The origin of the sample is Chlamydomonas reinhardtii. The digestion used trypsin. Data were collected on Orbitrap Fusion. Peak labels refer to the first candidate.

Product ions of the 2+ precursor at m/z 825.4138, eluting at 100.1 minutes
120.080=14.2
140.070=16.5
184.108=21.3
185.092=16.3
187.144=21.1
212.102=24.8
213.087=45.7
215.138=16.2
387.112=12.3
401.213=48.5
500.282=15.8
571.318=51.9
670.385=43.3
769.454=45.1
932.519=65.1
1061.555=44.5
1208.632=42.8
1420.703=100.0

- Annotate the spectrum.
  immonium F at 120.080, b2-H2O at 212.102, b2-NH3 at 213.087, y3 at 401.213, y4 at 500.282, y5 at 571.318, y6 at 670.385, y7 at 769.454, y8 at 932.519, y9 at 1061.555, y10 at 1208.632, y12 at 1420.703

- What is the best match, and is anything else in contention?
  1. QTPDFEYVVAVPER [99%]

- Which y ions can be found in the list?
  y3, y4, y5, y6, y7, y8, y9, y10 and y12.

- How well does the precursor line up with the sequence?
  The deviation from the calculated m/z of 825.4121 is +2.0 ppm.